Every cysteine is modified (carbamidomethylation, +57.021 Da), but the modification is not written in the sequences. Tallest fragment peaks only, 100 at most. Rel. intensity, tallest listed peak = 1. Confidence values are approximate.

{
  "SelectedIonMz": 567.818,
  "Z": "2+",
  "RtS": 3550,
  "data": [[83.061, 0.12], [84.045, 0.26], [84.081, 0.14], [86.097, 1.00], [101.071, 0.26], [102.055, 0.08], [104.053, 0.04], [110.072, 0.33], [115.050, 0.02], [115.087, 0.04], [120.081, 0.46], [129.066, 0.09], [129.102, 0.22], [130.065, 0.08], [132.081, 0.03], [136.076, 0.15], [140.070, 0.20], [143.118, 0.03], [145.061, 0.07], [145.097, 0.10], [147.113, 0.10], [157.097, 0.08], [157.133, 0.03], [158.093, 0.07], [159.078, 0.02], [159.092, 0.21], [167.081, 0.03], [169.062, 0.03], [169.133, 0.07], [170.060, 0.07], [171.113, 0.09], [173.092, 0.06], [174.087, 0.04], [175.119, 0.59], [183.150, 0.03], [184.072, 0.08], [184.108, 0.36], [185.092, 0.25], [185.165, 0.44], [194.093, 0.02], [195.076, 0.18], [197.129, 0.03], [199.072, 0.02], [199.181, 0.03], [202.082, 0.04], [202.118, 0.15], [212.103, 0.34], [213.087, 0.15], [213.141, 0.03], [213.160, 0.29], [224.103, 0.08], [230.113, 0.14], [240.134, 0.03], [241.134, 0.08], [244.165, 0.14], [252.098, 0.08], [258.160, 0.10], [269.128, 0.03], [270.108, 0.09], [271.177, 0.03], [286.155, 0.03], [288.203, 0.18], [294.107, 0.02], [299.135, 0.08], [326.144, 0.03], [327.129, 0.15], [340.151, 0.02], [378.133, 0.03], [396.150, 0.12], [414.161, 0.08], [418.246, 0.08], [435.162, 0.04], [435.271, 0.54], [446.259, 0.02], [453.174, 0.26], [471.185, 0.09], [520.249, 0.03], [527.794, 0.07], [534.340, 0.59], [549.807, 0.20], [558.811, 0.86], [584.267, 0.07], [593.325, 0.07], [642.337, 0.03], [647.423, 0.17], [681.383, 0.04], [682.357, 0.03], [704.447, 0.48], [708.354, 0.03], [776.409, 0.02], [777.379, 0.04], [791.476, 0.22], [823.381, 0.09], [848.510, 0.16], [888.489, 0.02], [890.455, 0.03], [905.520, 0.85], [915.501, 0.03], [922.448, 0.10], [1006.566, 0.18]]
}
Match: QTGGSGLVFLR, very strong, 99%
PTMs: none | Molecular formula: C50H83N15O15 | Intensity explained: 63% | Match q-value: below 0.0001 | Protein's organism: Myxococcus xanthus | Measured neutral mass: 1133.621 Da | Order taken from the database: none
Marked peaks:
- 175.119: y1
- 288.203: y2
- 435.271: y3
- 534.340: y4
- 647.423: y5
- 704.447: y6
- 791.476: y7
- 905.520: y9
- 1006.566: y10
- 230.113: b2
- 158.093: y1-NH3
- 271.177: y2-NH3
- 418.246: y3-NH3
- 888.489: y9-NH3
- 212.103: b2-H2O
- 213.087: b2-NH3
- 270.108: b3-NH3
- 326.144: b4-H2O
- 327.129: b4-NH3
- 414.161: b5-NH3
- 471.185: b6-NH3
- 584.267: b7-NH3
- 682.357: b8-H2O
- 101.071: a1
- 202.118: a2
- 558.811: precursor-H2O^2+
- 115.050: internal GG
- 143.118: internal GL-CO
- 145.061: internal GS
- 159.078: internal TG
- 171.113: internal GL
- 184.072: internal GGS-H2O
- 185.165: internal LV-CO
- 202.082: internal GGS
- 213.160: internal LV
- 84.045: Q-NH3 immonium
- 86.097: L/I immonium
- 120.081: F immonium

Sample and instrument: The sample under study is from Myxococcus xanthus DK 1622. Sample details: strain: DK1622 derivative. Peptides were produced with trypsin as the protease. MS used: Q Exactive.